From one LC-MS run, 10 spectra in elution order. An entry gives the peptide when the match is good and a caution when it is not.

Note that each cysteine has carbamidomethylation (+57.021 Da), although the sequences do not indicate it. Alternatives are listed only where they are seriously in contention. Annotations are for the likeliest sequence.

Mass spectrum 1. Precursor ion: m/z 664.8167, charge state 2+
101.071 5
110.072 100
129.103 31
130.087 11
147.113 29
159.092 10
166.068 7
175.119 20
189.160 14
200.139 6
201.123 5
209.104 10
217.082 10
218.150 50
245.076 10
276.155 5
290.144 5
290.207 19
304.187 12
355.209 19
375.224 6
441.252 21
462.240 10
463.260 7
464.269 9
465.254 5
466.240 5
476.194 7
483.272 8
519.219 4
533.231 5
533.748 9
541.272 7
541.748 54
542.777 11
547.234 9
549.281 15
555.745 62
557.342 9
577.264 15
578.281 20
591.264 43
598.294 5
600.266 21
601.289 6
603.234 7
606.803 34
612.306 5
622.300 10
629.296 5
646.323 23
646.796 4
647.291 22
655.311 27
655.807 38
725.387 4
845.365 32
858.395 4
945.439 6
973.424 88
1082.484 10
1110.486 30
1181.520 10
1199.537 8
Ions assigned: 147.113 y1, 218.150 y2, 355.209 y3, 483.272 y4, 612.306 y5, 441.252 y7++, 606.803 y10++, 245.076 b2, 603.234 b5, 845.365 b7, 973.424 b8, 1110.486 b9, 555.745 b9++, 1181.520 b10, 591.264 b10++, 129.103 y1-H2O, 130.087 y1-NH3, 200.139 y2-H2O, 201.123 y2-NH3, 465.254 y4-H2O, 466.240 y4-NH3, 598.294 y10-NH3++, 547.234 b9-NH3++, 217.082 a2, 1082.484 a9, 655.311 p-H2O++, 655.807 p-NH3++, 209.104 int HA, 101.071 immonium Q, 110.072 immonium H
Putative IDs: {"DESDRLEQHAK with an M+1 precursor": "99%"}
Precursor neutral mass: 1327.619 Da (M+1 peak)
Residues the ladder does not order: S3-D4

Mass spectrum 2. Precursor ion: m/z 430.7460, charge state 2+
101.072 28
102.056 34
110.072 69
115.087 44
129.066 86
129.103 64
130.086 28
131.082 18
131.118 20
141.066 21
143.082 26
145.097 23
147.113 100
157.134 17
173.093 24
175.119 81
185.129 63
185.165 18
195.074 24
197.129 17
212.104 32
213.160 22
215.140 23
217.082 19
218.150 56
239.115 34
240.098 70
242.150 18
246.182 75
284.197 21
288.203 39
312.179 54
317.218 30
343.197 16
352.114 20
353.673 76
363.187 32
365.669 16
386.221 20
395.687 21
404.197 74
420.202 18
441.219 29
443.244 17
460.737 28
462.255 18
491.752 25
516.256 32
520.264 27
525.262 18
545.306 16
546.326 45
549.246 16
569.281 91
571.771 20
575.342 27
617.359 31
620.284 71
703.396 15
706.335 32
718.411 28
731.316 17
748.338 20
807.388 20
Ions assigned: 147.113 y1, 546.326 y5, 617.359 y6, 718.411 y7, 143.082 b2, 129.103 y1-H2O, 130.086 y1-NH3, 386.221 y8-H2O++, 115.087 a2
Putative IDs: {"AATAATNLK": "75%"}
Precursor neutral mass: 859.477 Da

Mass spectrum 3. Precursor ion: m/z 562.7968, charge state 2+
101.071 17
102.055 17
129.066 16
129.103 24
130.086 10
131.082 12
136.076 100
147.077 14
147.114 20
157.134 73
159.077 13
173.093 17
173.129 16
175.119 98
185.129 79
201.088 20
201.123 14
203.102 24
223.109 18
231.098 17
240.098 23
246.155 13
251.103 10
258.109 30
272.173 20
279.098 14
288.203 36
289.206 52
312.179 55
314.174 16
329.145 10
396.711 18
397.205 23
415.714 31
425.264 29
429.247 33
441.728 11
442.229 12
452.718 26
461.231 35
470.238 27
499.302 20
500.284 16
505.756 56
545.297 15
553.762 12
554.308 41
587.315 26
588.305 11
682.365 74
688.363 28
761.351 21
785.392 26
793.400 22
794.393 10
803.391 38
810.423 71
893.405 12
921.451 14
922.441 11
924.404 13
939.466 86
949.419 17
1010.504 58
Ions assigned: 175.119 y1, 312.179 y2, 425.264 y3, 554.308 y4, 682.365 y5, 810.423 y6, 939.466 y7, 470.238 y7++, 1010.504 y8, 505.756 y8++, 185.129 b2, 314.174 b3, 442.229 b4, 793.400 y6-NH3, 396.711 y6-H2O++, 397.205 y6-NH3++, 921.451 y7-H2O, 922.441 y7-NH3, 461.231 y7-H2O++, 157.134 a2, 173.093 int AE-CO, 201.088 int AE, 240.098 int EQ-H2O, 258.109 int EQ, 329.145 int AEQ, 101.071 immonium Q, 102.055 immonium E
Putative IDs: {"IAEQQEIHR with an M+1 precursor": "99%"}
Precursor neutral mass: 1123.579 Da (M+1 peak)
Residues the ladder does not order: none

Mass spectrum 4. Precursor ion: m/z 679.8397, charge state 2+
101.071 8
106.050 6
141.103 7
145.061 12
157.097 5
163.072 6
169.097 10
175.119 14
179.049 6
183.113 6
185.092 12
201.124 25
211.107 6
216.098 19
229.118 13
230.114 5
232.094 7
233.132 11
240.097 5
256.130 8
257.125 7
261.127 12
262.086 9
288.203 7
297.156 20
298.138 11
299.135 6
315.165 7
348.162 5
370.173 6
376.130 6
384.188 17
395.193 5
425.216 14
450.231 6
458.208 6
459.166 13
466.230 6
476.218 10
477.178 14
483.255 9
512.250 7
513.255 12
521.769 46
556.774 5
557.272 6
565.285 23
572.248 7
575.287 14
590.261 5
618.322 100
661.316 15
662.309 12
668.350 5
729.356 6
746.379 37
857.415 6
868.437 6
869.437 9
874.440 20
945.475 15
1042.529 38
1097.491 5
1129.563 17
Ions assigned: 175.119 y1, 450.231 y4, 618.322 y6, 746.379 y7, 874.440 y8, 945.475 y9, 1042.529 y10, 521.769 y10++, 1129.563 y11, 565.285 y11++, 229.118 b2, 729.356 y7-NH3, 857.415 y8-NH3, 513.255 y10-NH3++, 556.774 y11-NH3++, 211.107 b2-H2O, 298.138 b3-H2O, 395.193 b4-H2O, 466.230 b5-H2O, 201.124 a2, 141.103 int PA-CO, 157.097 int SP-CO, 169.097 int PA, 185.092 int SP, 256.130 int SPA, 257.125 int QQ, 297.156 int PAQ, 384.188 int SPAQ, 425.216 int PAQQ, 101.071 immonium Q, 557.272 y11-NH3++ isotope
Putative IDs: {"EVSPAQQPASTSR with an M+1 precursor": "99%"}
Precursor neutral mass: 1357.665 Da (M+1 peak)
Residues the ladder does not order: E1-V2, P8-A9, S10-S12

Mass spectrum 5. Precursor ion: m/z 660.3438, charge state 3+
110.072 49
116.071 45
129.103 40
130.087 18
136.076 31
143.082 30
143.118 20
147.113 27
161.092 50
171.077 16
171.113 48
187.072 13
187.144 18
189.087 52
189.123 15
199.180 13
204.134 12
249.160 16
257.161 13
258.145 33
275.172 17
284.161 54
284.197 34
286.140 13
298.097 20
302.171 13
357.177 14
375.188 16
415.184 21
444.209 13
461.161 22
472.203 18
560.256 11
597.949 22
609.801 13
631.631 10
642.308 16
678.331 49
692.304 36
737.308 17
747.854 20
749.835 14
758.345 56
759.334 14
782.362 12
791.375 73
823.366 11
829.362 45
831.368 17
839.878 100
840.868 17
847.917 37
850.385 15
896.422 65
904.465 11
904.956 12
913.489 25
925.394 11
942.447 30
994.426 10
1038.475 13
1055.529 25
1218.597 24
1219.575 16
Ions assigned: 147.113 y1, 204.134 y2, 913.489 y9, 747.854 y16++, 791.375 y17++, 847.917 y18++, 904.465 y19++, 171.113 b2, 284.197 b3, 129.103 y1-H2O, 130.087 y1-NH3, 1218.597 y12-H2O, 609.801 y12-H2O++, 143.118 a2, 258.145 int LSG, 110.072 immonium H, 136.076 immonium Y
Putative IDs: {"VALLSGGGSGHEPAHAGYIGK with an M+1 precursor": "90%"}
Precursor neutral mass: 1978.010 Da (M+1 peak)
Residues the ladder does not order: V1-A2, G6-E12, P13-I19

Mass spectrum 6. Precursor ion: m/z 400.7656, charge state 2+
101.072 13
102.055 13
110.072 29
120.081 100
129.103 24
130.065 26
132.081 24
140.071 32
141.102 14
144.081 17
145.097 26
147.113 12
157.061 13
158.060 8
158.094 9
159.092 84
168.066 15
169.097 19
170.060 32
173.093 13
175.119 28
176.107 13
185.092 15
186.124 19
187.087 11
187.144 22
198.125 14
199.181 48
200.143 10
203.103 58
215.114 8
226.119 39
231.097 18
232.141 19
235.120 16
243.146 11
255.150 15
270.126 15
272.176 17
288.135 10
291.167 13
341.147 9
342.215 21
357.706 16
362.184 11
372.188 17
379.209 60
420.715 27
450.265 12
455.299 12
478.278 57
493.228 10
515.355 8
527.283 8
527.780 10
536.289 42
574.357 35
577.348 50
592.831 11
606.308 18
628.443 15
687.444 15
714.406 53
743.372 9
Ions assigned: 147.113 y1, 515.355 y5, 628.443 y6, 173.093 b2, 129.103 y1-H2O, 145.097 a2
Putative IDs: {"TALALAIK": "25%"}
Precursor neutral mass: 799.517 Da

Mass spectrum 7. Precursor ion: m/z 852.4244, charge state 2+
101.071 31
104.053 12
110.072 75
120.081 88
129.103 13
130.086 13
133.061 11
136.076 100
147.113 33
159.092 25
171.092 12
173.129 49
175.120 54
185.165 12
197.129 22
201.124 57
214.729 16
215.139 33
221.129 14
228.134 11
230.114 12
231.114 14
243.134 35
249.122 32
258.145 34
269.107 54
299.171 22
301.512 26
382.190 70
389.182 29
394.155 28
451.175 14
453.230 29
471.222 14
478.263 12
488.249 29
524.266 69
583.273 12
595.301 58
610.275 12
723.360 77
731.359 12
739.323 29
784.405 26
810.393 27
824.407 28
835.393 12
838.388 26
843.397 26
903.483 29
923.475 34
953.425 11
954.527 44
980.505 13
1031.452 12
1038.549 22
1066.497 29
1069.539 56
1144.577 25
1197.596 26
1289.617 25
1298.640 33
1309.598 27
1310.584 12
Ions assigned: 175.120 y1, 784.405 y6, 954.527 y8, 1069.539 y9, 1197.596 y10, 1298.640 y11, 731.359 y12++, 243.134 b2, 215.139 a2, 382.190 int LHM, 101.071 immonium Q, 104.053 immonium M, 110.072 immonium H, 136.076 immonium Y
Putative IDs: {"ELYTQN(deam)GILHMLDR": "99%"}
Precursor neutral mass: 1702.834 Da
Residues the ladder does not order: E1-L2, G7-I8, L9-D13

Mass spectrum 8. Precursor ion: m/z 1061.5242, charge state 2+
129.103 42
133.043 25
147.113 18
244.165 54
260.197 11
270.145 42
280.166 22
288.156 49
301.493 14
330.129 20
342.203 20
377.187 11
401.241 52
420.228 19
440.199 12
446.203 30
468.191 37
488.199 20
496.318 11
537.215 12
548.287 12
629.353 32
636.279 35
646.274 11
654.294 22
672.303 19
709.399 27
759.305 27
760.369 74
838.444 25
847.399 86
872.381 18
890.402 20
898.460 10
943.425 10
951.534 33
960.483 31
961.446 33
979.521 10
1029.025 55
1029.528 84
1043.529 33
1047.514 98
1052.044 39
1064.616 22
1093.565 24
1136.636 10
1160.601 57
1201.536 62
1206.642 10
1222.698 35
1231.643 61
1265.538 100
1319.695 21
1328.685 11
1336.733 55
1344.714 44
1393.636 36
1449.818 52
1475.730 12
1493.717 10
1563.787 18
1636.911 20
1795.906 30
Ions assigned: 147.113 y1, 260.197 y2, 420.228 y3, 548.287 y4, 760.369 y6, 847.399 y7, 960.483 y8, 1047.514 y9, 1160.601 y10, 1231.643 y11, 1344.714 y12, 488.199 b5, 646.274 b7, 890.402 b9, 961.446 b10, 129.103 y1-H2O, 759.305 b8-H2O, 872.381 b9-H2O, 943.425 b10-H2O, 270.145 int SIS-H2O, 288.156 int SIS, 330.129 int AEE, 401.241 int ISIS, 133.043 immonium C(cam)
Putative IDs: {"SAEEAASMLAISISPDQCIK with an M+1 precursor": "90%"}
Precursor neutral mass: 2121.034 Da (M+1 peak)
Residues the ladder does not order: S1-A5, A6-S7, P15-D16

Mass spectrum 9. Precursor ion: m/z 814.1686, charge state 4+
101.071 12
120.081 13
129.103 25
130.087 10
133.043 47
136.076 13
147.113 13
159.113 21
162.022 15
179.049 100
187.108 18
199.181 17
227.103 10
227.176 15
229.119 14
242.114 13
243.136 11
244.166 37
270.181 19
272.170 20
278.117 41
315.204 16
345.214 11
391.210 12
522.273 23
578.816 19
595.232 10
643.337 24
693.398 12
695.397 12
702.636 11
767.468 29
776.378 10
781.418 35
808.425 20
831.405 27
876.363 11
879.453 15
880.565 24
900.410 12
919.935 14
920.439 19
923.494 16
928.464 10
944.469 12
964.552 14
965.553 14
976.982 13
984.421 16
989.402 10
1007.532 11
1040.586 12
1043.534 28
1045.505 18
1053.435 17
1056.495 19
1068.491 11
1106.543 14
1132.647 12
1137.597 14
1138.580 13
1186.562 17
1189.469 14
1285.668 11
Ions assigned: 147.113 y1, 244.166 y2, 315.204 y3, 831.405 y8, 1045.505 y10, 919.935 y17++, 1056.495 y19++, 187.108 b2, 767.468 b7, 1040.586 b9, 129.103 y1-H2O, 130.087 y1-NH3, 159.113 a2, 101.071 immonium Q, 133.043 immonium C(cam), 920.439 y17++ isotope
Putative IDs: {"SVLKPEIICVCLNQDSHLVDVGAECVAPK with an M+3 precursor": "85%"}
Precursor neutral mass: 3252.645 Da (M+3 peak)
Residues the ladder does not order: S1-V2, L3-I7, I8-C9, C11-L12, N13-V19, D20-V21, G22-V26

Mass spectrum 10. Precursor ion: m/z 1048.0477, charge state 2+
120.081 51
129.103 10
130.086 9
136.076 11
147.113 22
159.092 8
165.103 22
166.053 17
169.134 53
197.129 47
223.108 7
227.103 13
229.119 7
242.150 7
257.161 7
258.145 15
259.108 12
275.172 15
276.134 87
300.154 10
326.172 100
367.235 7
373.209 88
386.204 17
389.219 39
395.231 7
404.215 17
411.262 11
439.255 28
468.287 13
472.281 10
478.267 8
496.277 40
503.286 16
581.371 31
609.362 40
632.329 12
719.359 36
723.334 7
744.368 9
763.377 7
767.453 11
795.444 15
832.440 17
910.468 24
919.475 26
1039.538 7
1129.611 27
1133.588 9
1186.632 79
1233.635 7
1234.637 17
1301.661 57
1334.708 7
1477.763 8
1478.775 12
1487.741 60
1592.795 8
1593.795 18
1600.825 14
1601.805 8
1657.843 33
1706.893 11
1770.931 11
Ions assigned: 147.113 y1, 373.209 y3, 472.281 y4, 1233.635 y11, 276.134 b2, 389.219 b3, 129.103 y1-H2O, 130.086 y1-NH3, 258.145 y2-H2O, 259.108 b2-NH3, 326.172 int VPE, 439.255 int LVPE, 120.081 immonium F, 1234.637 y11 isotope
Putative IDs: {"FQLLDGSVTGEFVDLVPEK with an M+2 precursor": "90%"}
Precursor neutral mass: 2094.081 Da (M+2 peak)
Residues the ladder does not order: F1-Q2, L4-V8, T9-L15, P17-E18

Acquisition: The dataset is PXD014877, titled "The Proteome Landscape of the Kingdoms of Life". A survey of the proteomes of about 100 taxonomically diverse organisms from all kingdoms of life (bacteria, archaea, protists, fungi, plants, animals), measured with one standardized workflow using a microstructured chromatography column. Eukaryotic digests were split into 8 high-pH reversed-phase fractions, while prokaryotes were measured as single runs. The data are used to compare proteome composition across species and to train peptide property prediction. Sample conditions: organism: Gallus gallus; fraction: high-pH fraction 7. Cleavage enzyme: trypsin. Run on Q Exactive, fragmented with HCD.